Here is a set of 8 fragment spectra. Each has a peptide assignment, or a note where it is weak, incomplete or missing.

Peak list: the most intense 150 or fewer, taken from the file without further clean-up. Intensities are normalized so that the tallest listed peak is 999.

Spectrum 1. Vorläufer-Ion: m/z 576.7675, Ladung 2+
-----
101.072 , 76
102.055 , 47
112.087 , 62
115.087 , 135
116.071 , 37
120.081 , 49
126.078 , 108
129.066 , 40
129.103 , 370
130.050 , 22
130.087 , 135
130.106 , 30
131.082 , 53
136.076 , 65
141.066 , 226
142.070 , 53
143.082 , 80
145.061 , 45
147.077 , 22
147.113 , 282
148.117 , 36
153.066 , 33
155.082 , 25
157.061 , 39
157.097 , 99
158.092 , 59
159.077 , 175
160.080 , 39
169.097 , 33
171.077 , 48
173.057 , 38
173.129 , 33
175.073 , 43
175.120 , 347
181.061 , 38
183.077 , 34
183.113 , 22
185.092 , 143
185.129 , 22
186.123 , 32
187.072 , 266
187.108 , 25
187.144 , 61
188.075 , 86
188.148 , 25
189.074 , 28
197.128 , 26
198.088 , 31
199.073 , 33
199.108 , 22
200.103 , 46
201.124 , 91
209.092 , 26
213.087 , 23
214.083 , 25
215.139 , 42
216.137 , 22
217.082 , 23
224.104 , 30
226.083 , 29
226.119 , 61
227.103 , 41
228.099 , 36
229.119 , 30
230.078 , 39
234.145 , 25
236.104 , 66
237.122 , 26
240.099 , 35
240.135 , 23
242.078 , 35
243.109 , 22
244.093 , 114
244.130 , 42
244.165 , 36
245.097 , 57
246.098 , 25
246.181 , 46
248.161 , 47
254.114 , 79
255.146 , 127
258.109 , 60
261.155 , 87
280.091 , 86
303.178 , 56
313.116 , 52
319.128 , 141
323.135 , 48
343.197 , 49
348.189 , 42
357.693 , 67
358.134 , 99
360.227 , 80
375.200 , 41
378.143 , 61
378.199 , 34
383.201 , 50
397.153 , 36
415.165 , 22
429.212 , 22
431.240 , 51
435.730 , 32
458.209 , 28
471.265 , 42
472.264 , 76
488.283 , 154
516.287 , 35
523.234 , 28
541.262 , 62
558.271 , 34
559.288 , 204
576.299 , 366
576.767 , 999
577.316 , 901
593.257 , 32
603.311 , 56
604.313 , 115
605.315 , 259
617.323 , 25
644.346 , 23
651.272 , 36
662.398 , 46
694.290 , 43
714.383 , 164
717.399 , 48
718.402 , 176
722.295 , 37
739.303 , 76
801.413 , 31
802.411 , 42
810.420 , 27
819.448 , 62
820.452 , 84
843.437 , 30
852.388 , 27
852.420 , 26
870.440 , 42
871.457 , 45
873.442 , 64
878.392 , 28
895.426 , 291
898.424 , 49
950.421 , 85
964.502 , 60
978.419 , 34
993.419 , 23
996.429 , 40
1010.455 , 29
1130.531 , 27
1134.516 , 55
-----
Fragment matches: y1 +R (175.120) | y2 +Q (303.178) | y3 +Q (431.240) | y6 +LEE (802.411) | y7 +A (873.442) | y8 +D(+21.98) (1010.455) | b2 +AA (143.082) | b3 +D(+21.98) (280.091) | b6 +ALE (593.257) | b7 +E (722.295) | b9 +QQ (978.419) | y1-NH3 (158.092) | y8-NH3 (993.419) | a2 (115.087) | a9 (950.421) | precursor 2+ (576.767) | immonium Q (101.072) | immonium E (102.055) | immonium R-NH3 (112.087)
Leading candidate: AADALEEQQR, carrying a sodium ion in place of a proton (+21.982 Da) at an undetermined site (prob. 40%) or anything else (prob. 60%)
Precursor neutral mass: 1151.520 Da

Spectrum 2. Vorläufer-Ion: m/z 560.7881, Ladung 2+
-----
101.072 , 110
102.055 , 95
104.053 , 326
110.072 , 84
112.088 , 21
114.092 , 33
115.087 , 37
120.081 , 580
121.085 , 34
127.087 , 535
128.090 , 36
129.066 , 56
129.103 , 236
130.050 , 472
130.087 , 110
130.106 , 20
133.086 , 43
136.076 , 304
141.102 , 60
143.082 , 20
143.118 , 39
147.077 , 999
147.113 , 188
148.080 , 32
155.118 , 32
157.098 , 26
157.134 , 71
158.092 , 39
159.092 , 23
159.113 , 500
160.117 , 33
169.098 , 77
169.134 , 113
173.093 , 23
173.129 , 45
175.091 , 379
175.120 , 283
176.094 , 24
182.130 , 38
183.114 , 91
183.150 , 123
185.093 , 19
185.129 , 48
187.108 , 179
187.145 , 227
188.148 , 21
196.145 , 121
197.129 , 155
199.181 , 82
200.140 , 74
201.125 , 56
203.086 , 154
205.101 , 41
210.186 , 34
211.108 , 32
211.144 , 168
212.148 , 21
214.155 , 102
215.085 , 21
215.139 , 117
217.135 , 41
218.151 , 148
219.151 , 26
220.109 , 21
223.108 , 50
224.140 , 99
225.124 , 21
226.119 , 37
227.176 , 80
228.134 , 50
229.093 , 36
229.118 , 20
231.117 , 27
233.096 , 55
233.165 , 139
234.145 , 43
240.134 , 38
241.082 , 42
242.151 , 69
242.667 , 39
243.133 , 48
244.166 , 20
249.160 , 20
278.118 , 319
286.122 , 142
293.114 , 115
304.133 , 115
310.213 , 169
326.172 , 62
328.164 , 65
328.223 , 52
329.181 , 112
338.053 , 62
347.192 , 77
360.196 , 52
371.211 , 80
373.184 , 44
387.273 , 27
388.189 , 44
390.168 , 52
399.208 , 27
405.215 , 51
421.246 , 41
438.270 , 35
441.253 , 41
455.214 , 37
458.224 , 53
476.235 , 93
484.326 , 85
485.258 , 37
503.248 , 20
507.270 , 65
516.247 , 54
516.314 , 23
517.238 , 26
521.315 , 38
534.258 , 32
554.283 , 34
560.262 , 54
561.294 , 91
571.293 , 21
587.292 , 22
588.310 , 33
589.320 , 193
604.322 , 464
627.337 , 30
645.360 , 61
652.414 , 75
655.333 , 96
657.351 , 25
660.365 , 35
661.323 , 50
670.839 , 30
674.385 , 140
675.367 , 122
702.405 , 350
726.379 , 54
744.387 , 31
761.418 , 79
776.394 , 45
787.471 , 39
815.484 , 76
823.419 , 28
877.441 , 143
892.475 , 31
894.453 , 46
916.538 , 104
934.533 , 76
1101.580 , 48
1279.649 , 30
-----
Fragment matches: y1 +Q (147.077) | y2 +M (278.118) | b2 +QL (242.151) | b3 +Y (405.215) | b4 +E (534.258) | b6 +PL (744.387) | y1-H2O (129.066) | y1-NH3 (130.050) | b2-H2O (224.140) | b2-NH3 (225.124) | b3-NH3 (388.189) | b4-H2O (516.247) | b4-NH3 (517.238) | b6-H2O (726.379) | a1 (101.072) | a2 (214.155) | PLV internal (310.213) | YEP internal (390.168) | PLVM internal (441.253) | LYEP internal (503.248) | immonium E (102.055) | immonium M (104.053) | immonium Y (136.076) | y1 isotope (148.080)
Leading candidate: QLYEPLVMQ (prob. 90%)
Chemical formula: C51H81N11O15S
Calculated mass: 1119.5634 Da
Cleavages seen: 6 of 8
Species: Homo sapiens
Precursor neutral mass: 1119.562 Da
Termini: one end was not made by the enzyme
Order taken from the database: Q1-L2, P5-L6

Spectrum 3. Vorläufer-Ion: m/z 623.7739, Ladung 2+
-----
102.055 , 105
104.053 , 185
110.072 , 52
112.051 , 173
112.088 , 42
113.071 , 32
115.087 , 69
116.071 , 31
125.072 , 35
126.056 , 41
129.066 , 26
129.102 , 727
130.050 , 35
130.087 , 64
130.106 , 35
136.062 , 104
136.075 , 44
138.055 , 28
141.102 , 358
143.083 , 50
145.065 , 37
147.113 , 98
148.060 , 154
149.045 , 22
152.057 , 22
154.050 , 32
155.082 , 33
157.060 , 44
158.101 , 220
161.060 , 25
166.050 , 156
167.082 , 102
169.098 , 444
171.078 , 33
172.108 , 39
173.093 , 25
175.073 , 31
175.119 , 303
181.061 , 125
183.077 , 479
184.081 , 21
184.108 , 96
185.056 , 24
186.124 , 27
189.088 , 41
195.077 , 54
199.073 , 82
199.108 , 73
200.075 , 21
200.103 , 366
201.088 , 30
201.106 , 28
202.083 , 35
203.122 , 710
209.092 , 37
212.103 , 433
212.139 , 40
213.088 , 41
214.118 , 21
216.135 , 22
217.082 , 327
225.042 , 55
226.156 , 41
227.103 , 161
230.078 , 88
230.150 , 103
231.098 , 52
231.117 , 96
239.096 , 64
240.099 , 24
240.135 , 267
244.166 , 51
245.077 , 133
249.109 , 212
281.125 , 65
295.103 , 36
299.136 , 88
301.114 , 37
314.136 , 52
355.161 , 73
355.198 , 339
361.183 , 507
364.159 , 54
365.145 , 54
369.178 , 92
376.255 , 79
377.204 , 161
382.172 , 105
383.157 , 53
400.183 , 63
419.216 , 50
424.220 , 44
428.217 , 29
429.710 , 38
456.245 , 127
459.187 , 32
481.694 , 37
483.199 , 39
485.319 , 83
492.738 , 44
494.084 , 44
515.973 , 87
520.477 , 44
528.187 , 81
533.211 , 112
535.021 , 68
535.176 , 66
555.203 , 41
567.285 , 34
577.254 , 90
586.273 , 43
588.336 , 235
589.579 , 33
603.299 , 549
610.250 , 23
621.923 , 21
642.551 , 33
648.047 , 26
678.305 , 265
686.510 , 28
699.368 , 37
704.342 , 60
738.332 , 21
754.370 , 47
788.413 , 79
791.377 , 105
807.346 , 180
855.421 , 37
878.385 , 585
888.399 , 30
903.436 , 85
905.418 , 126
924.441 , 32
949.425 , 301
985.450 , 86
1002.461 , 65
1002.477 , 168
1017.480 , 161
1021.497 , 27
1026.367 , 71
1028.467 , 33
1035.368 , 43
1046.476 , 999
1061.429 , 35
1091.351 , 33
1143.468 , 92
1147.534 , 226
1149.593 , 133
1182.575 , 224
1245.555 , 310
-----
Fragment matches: y1 +E (148.060) | y2 +T (249.109) | y3 +K (377.204) | y5 +PE (603.299) | y6 +T (704.342) | y7 +S (791.377) | y8 +N (905.418) | y9 +P (1002.477) | b2 +DE (245.077) | y1-H2O (130.050) | y2-H2O (231.098) | y5-NH3 (586.273) | y8-NH3 (888.399) | y9-NH3 (985.450) | y9-H2O 2+ (492.738) | a2 (217.082) | a3 (314.136) | immonium E (102.055)
Leading candidate: DEPNSTPEKTE (prob. 90%)
Chemical formula: C50H79N13O24
Calculated mass: 1245.5361 Da
Cleavages seen: 8 of 10
Species: Homo sapiens
Precursor neutral mass: 1245.533 Da
Termini: one end was not made by the enzyme
Order taken from the database: D1-E2, P7-E8

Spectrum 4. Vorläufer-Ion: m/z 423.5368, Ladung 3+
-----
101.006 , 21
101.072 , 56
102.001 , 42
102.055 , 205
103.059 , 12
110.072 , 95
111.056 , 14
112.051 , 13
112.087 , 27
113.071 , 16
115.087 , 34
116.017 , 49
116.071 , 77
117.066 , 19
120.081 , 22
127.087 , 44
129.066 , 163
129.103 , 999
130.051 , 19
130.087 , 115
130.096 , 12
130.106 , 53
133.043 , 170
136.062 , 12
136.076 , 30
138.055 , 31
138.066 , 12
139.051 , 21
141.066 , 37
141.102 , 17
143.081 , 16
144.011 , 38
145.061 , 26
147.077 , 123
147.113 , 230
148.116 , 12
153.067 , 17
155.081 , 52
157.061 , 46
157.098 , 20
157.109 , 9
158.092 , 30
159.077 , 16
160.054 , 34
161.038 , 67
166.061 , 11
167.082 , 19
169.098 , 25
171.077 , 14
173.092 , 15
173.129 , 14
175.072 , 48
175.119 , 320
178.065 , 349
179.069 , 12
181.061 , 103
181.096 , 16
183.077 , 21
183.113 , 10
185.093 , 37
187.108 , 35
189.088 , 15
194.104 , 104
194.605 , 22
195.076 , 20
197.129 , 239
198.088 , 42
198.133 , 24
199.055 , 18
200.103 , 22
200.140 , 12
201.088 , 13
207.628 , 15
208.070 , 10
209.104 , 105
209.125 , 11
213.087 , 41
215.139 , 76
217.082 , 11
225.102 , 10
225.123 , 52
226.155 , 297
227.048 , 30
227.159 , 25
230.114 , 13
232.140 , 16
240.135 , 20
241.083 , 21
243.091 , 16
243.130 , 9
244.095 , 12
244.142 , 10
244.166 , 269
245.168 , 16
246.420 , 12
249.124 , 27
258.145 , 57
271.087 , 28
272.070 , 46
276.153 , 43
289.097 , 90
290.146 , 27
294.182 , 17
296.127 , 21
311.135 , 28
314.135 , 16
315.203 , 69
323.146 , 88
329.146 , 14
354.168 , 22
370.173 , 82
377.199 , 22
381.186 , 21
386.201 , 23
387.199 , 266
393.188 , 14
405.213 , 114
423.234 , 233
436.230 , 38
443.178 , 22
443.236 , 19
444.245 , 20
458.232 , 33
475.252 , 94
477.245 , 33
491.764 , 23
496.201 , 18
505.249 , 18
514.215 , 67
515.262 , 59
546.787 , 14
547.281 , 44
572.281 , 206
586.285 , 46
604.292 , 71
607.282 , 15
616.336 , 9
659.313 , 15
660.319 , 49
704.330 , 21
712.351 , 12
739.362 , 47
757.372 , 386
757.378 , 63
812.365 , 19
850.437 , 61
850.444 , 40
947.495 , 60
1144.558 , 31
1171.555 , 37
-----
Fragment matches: y1 +R (175.119) | y2 +D (290.146) | y3 +P (387.199) | y3 2+ (194.104) | y4 +A (458.232) | y5 +G (515.262) | y6 +G (572.281) | y7 +S (659.313) | b2 +AH (209.104) | b3 +N (323.146) | b4 +I (436.230) | y1-H2O (157.109) | y1-NH3 (158.092) | y3-NH3 (370.173) | y5-H2O 2+ (249.124) | b5-H2O (505.249) | immonium H (110.072) | immonium R-NH3 (112.087) | y3 2+ isotope (194.605)
Leading candidate: AHNISSSGGAPDR (prob. 99%)
Chemical formula: C50H81N19O20
Calculated mass: 1267.5905 Da
Cleavages seen: 10 of 12
Species: Homo sapiens
Precursor neutral mass: 1267.589 Da
Termini: one end was not made by the enzyme
Order taken from the database: A1-H2

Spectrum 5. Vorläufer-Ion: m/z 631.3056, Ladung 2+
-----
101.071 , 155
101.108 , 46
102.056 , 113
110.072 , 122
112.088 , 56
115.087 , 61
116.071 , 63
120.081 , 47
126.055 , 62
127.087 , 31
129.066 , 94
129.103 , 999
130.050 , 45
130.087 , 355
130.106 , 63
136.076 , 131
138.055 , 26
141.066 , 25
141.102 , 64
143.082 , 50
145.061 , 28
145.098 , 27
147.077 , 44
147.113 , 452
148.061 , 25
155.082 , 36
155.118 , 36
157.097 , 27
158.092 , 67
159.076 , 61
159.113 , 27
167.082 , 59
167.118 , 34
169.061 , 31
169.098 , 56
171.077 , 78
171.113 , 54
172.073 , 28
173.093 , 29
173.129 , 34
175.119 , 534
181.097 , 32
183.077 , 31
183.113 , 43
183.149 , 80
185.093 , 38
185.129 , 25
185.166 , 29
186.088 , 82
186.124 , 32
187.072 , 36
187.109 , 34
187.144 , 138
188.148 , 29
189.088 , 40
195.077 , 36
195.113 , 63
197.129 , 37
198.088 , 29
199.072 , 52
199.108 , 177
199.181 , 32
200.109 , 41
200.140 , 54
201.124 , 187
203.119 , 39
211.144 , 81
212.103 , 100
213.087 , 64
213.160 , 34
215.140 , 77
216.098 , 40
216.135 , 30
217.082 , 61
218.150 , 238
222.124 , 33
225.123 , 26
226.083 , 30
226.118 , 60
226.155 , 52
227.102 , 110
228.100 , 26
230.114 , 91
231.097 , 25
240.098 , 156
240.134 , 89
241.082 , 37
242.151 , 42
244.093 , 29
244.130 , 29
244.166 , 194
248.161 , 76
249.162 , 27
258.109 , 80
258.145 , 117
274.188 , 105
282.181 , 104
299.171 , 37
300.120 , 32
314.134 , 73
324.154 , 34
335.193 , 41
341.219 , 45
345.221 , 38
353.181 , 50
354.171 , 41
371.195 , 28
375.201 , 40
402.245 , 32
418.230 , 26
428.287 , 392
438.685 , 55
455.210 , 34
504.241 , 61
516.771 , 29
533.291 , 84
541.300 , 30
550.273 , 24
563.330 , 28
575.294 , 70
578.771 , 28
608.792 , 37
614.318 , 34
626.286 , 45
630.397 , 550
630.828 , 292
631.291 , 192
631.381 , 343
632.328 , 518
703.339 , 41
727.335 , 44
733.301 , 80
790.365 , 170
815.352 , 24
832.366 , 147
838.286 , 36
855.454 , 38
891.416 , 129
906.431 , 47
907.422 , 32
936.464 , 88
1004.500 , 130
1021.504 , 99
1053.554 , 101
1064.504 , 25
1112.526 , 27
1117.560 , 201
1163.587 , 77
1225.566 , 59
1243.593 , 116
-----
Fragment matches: y1 +E (148.061) | y3 +RA (375.201) | y4 +E (504.241) | y6 +QA (703.339) | y7 +S (790.365) | y8 +T (891.416) | y9 +L (1004.500) | b2 +QE (258.109) | b3 +L (371.195) | y1-H2O (130.050) | b2-H2O (240.098) | b2-NH3 (241.082) | b3-H2O (353.181) | b3-NH3 (354.171) | b4-NH3 (455.210) | a1 (101.071) | a2 (230.114) | immonium E (102.056) | immonium R-NH3 (112.088)
Leading candidate: QELTSQAERAE (prob. 90%)
Chemical formula: C50H84N16O22
Calculated mass: 1260.5946 Da
Cleavages seen: 7 of 10
Species: Homo sapiens
Precursor neutral mass: 1260.597 Da
Termini: one end was not made by the enzyme
Order taken from the database: Q1-E2, Q6-A7, R9-A10

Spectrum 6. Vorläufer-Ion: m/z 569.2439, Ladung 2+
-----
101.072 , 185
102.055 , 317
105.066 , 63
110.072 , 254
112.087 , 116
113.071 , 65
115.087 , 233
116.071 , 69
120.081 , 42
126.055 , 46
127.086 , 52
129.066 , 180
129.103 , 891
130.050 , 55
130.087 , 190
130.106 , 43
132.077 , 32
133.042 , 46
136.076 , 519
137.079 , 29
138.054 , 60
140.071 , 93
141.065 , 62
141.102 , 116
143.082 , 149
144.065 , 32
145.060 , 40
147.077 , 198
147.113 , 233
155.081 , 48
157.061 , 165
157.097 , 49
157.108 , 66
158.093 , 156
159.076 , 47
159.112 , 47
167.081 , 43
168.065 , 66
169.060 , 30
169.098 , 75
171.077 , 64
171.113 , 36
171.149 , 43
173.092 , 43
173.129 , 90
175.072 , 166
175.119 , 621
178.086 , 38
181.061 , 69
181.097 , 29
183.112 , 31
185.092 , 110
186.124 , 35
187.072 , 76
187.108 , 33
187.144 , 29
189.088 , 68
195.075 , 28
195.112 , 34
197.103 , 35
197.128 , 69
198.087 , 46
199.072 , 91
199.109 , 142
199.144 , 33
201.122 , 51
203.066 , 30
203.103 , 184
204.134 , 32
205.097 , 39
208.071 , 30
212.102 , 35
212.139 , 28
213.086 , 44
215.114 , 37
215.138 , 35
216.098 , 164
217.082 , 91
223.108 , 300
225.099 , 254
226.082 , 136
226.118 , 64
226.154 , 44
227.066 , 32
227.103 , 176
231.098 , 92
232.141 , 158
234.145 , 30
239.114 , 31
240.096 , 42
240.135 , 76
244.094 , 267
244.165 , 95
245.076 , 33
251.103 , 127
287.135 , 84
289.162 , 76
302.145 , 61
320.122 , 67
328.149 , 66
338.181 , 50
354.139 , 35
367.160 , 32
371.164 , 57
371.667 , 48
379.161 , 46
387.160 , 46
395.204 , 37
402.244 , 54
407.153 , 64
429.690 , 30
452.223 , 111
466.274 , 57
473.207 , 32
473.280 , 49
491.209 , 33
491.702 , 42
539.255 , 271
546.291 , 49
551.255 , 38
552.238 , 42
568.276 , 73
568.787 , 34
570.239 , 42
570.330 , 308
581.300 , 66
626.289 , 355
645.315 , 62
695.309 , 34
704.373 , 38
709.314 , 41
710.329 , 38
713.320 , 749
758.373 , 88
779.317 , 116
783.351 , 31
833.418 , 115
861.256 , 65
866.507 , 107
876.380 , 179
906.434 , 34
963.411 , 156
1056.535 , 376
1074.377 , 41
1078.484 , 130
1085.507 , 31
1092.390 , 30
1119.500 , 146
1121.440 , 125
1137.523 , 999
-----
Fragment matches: y1 +R (175.119) | y2 +G (232.141) | y3 +Y (395.204) | y4 +G (452.223) | y5 +S (539.255) | y6 +S (626.289) | y7 +S (713.320) | y8 +Y (876.380) | y9 +S (963.411) | b2 +SS (175.072) | y1-H2O (157.108) | y1-NH3 (158.093) | y2-NH3 (215.114) | y7-H2O (695.309) | y8-H2O 2+ (429.690) | y9-H2O 2+ (473.207) | b2-H2O (157.061) | b3-H2O (244.094) | b4-H2O (407.153) | a2 (147.077) | immonium R-NH3 (112.087) | immonium Y (136.076) | immonium Y isotope (137.079)
Leading candidate: SSSYSSSGYGR (prob. 99%)
Chemical formula: C46H68N14O20
Calculated mass: 1136.4734 Da
Cleavages seen: 9 of 10
Species: Homo sapiens
Precursor neutral mass: 1136.473 Da
Termini: one end was not made by the enzyme
Order taken from the database: none

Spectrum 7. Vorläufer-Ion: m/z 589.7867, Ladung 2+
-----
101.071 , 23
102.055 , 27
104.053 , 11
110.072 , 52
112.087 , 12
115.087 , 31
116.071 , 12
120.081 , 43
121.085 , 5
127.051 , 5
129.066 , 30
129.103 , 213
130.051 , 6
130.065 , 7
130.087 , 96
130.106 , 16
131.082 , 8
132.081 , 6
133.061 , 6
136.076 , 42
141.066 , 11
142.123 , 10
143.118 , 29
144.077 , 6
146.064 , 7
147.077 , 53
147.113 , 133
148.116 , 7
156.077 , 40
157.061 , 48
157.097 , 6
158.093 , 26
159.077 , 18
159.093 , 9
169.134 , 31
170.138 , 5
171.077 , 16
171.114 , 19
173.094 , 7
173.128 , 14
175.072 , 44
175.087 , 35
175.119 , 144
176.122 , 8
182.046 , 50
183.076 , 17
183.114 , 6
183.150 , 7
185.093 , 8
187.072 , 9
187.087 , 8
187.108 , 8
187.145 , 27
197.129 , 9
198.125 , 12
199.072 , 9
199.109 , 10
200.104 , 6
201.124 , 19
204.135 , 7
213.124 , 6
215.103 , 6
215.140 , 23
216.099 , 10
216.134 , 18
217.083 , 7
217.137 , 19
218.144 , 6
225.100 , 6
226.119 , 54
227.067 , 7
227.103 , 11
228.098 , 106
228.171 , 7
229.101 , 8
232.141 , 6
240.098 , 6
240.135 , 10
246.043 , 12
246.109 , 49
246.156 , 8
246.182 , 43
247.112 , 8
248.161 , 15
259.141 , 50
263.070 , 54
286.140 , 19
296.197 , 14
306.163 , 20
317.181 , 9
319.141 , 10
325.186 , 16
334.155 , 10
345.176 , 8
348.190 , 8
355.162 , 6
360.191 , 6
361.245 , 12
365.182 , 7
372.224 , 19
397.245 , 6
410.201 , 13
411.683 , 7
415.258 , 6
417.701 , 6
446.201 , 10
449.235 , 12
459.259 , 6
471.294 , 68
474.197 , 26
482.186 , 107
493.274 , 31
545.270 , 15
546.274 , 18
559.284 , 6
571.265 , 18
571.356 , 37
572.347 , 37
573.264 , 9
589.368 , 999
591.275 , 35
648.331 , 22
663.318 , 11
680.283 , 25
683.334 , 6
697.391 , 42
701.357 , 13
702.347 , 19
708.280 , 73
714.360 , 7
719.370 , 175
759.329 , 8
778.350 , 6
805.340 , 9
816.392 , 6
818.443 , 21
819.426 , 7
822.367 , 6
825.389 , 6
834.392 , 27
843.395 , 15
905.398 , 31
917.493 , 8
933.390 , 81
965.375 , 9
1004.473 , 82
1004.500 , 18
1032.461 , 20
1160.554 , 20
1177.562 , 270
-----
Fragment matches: y1 +K (147.113) | y2 +V (246.182) | y4 +PQ (471.294) | y6 +PE (697.391) | y7 +D(+21.98) (834.392) | y7 2+ (417.701) | y9 +AV (1004.500) | y10 2+ +S (546.274) | b2 +SS (175.072) | b3 +A (246.109) | b4 +V (345.176) | b5 +D(+21.98) (482.186) | b7 +PE (708.280) | b8 +P (805.340) | b9 +Q (933.390) | b10 +V (1032.461) | y1-H2O (129.103) | y1-NH3 (130.087) | y2-H2O (228.171) | y7-H2O (816.392) | b2-H2O (157.061) | b3-H2O (228.098) | a2 (147.077) | a4 (317.181) | a7 (680.283) | a9 (905.398) | a10 (1004.473) | PQV internal (325.186) | EPQ internal (355.162) | immonium Q (101.071) | immonium E (102.055) | y1 isotope (148.116) | b3-H2O isotope (229.101) | b3 isotope (247.112)
Leading candidate: SSAVDPEPQVK plus a sodium ion in place of a proton (+21.982 Da), site not determined (prob. 90%)
Species: Homo sapiens
Precursor neutral mass: 1177.559 Da

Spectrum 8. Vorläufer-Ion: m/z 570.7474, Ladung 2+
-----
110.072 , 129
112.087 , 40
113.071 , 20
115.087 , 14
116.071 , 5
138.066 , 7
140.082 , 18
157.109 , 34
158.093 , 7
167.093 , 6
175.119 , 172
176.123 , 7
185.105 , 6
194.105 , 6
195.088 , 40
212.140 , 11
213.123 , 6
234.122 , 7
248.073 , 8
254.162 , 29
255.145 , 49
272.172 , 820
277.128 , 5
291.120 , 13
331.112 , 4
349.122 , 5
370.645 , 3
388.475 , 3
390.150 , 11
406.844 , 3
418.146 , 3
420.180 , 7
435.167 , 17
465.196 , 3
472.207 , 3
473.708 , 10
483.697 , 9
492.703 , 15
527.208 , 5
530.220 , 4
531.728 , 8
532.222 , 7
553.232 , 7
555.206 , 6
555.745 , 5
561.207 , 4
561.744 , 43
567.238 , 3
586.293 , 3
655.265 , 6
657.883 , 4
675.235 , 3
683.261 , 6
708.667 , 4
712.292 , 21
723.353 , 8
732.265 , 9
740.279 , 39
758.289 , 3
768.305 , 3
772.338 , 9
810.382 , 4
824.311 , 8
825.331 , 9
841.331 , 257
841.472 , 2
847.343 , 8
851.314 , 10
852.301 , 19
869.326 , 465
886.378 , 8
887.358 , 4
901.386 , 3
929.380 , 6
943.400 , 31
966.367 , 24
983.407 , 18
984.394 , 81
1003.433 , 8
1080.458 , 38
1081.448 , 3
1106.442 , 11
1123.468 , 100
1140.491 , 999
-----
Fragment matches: y1 +R (175.119) | y2 +P (272.172) | y8 2+ (473.708) | y9 +G (1003.433) | b2 +HG (195.088) | b8 (869.326) | b8 2+ (435.167) | b9 2+ +P (483.697) | y1-H2O (157.109) | y1-NH3 (158.093) | y2-H2O (254.162) | y2-NH3 (255.145) | y8-NH3 (929.380) | y8-NH3 2+ (465.196) | b3-H2O (291.120) | b8-H2O (851.314) | b8-NH3 (852.301) | a2 (167.093) | a8 (841.331) | precursor-H2O 2+ (561.744) | precursor (1140.491) | immonium H (110.072) | immonium R-NH3 (112.087) | y1 isotope (176.123)
Leading candidate: HGNSHQGEPR, carrying a sodium ion in place of a proton (+21.982 Da) at an undetermined site (prob. 30%) or anything else (prob. 70%)
Precursor neutral mass: 1139.480 Da

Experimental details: This one is from Homo sapiens. The study maps chromatin-bound STAG1 (SA1) interaction partners in HCT116 cells with and without acute auxin-induced RAD21 (cohesin) degradation. SA1 immunoprecipitations from untreated, auxin-treated, control siRNA and SA1 siRNA cells, plus IgG mock pulldowns, were compared by label-free quantification in three biological replicates. The enzyme used for digestion was trypsin. Instrument | Q Exactive. Multiply charged fragments may be listed at their singly charged m/z, since the data were charge-deconvoluted.